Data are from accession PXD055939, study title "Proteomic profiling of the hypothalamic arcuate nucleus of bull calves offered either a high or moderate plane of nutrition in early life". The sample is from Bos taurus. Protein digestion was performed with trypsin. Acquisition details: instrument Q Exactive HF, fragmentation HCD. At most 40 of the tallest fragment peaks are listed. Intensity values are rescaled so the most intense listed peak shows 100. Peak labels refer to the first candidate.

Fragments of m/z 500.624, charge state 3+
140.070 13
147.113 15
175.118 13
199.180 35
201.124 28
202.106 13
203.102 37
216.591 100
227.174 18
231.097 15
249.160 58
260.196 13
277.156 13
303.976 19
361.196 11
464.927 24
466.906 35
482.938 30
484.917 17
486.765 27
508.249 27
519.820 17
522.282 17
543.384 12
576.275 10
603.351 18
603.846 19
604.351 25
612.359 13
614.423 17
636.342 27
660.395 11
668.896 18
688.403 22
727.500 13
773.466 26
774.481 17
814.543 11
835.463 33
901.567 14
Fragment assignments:
- 147.113: y1 +K
- 260.196: y2 +L
- 543.384: y5 +GLL
- 614.423: y6 +A
- 727.500: y7 +I
- 814.543: y8 +S
- 901.567: y9 +S
- 519.820: y10^2 +H
- 612.359: y12^2 +QG
- 668.896: y13^2 +L
- 277.156: b2 +YL
- 603.351: y12-H2O^2
- 603.846: y12-NH3^2
- 660.395: y13-NH3^2
- 249.160: a2
- 604.351: y12-NH3^2 iso1
Interpretation: YLQGHSSIAGLLLK (prob. 0.99)
Elemental formula: C69H114N18O19; Share of listed intensity explained: 32%; Source protein: Plectin (PLEC, A0A3Q1MRS3); Observed mass: 1498.850 Da